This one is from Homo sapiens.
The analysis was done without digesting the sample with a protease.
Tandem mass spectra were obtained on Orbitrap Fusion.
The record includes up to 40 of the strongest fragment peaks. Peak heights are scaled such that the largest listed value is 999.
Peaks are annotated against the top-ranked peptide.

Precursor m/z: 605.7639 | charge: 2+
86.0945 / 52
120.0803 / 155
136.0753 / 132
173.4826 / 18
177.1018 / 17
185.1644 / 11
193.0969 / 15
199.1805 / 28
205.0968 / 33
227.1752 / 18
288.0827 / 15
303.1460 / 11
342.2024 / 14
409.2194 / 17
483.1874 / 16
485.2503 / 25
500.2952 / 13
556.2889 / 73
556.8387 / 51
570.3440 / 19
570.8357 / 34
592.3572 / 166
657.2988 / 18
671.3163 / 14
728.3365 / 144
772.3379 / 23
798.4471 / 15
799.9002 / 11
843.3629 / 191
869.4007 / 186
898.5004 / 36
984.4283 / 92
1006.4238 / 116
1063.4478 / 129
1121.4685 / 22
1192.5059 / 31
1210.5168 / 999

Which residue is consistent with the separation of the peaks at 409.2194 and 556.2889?
The spacing comes out at 147.0695. That corresponds to phenylalanine (F), residue mass 147.0684.

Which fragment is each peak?
mz,ion
409.2194,y3 +YRA
556.2889,y4 +F
671.3163,y5 +D
728.3365,y6 +G
843.3629,y7 +D
1006.4238,y8 +Y
1063.4478,y9 +G
205.0968,b2 +FG
483.1874,b4 +YD
1121.4685,b9
177.1018,a2
1210.5168,precursor
288.0827,int. DGD
120.0803,imm F
136.0753,imm Y

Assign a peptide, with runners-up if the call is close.
FGYDGDFYRA (confident)

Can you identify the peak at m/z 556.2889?
You are looking at y4 at m/z 556.2889, which corresponds to the last 4 residues (FYRA), charge 1+.

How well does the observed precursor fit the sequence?
Taking 605.7618 as the calculated m/z, the error equals +3.4 ppm.

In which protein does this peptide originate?
Collagen alpha-2(I) chain (COL1A2, P08123), residues 1110 to 1119.

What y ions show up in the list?
y3, y4, y5, y6, y7, y8 and y9.